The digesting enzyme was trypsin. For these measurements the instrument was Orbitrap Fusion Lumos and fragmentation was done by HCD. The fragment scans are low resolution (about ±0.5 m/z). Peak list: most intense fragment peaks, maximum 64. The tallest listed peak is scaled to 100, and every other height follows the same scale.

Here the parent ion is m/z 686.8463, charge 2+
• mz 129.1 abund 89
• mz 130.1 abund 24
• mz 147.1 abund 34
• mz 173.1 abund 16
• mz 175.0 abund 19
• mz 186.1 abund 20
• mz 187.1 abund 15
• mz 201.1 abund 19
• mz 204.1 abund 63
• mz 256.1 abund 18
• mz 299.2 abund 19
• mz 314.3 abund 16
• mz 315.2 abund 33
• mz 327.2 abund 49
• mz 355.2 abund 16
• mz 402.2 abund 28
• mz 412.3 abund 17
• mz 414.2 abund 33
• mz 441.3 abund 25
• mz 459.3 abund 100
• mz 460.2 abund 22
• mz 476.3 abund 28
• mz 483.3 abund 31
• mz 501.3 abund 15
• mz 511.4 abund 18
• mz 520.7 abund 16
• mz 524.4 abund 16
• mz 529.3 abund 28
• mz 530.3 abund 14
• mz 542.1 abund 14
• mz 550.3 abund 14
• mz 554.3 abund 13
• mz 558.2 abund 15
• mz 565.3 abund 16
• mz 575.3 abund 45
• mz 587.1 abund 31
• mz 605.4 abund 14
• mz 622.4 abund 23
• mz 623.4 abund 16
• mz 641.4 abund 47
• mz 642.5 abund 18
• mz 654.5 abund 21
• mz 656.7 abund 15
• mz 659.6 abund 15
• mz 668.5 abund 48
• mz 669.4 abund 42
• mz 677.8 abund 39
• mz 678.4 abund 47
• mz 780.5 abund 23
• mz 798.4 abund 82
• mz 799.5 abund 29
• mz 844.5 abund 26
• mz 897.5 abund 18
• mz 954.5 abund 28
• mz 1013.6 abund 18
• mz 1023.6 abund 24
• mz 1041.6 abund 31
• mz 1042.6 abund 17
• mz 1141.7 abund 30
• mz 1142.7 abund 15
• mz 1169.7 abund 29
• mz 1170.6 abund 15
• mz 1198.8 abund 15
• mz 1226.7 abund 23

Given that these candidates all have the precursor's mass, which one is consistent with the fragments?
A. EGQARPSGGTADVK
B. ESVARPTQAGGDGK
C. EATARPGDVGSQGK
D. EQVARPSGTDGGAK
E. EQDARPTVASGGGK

Best fit: C

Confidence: 99%
Identified fragments:
m/z 459.3: y5-NH3
m/z 129.1: y1-H2O
m/z 798.4: b8
m/z 204.1: y2
m/z 575.3: y6
m/z 677.8: p-H2O++
m/z 147.1: y1
m/z 315.2: y3-NH3
m/z 587.1: y12++
m/z 1041.6: b11
m/z 1169.7: b12
m/z 799.5: b8 isotope
m/z 402.2: y4-NH3
m/z 476.3: y5
m/z 529.3: b5
m/z 954.5: b10
m/z 844.5: y9
m/z 1023.6: b11-H2O
m/z 1226.7: b13
m/z 622.4: y13++
m/z 460.2: y5-NH3 isotope
m/z 186.1: y2-H2O
m/z 201.1: b2
m/z 897.5: b9
m/z 511.4: b5-H2O
m/z 1042.6: b11 isotope
m/z 314.3: y3-H2O
m/z 355.2: b4-H2O
m/z 173.1: a2
m/z 1170.6: b12 isotope
m/z 501.3: a5